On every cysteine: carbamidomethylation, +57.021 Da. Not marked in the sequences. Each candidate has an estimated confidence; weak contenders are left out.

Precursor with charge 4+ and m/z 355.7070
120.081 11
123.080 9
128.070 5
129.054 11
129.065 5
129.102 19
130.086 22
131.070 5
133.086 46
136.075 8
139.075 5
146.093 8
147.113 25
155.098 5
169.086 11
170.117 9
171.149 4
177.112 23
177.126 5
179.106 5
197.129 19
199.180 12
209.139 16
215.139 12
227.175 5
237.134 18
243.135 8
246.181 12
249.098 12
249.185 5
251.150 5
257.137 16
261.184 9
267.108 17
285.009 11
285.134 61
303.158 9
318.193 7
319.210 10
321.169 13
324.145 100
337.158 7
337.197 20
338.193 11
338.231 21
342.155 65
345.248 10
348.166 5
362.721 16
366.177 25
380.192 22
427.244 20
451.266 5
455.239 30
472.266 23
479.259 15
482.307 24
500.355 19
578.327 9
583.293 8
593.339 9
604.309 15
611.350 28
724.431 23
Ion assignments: {"120.08": "immonium F", "129.10": "y1-H2O", "130.09": "y1-NH3", "147.11": "y1", "199.18": "internal-IL-CO", "209.14": "internal-HV-CO", "215.14": "internal-LE-CO", "227.18": "internal-IL", "237.13": "internal-HV", "243.14": "internal-LE", "246.18": "y2", "249.10": "internal-EH-H2O", "257.14": "a2", "267.11": "internal-EH", "285.13": "b2", "324.15": "b3-H2O", "342.16": "b3", "345.25": "y3", "348.17": "internal-EHV-H2O", "362.72": "y6(2+)", "366.18": "internal-EHV", "380.19": "internal-LEH", "427.24": "a4", "455.24": "b4", "479.26": "internal-LEHV", "482.31": "y4", "583.29": "b5", "593.34": "y5-H2O", "611.35": "y5", "724.43": "y6"}
Proposed peptides: {"HFGLQILEHVVK": 0.99}
Formula: C67H106N18O16
Mass error: -3.2 ppm
Intensity explained: 64%
Source protein: Exportin-5 (XPO5, Q9HAV4)
Location: 65-76
Taxon: Homo sapiens
Neutral mass: 1418.799 Da
Stretches of unproven order: H1-F2

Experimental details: The sample was prepared from Homo sapiens. The proteins were cleaved with trypsin. Fragmentation was carried out by HCD.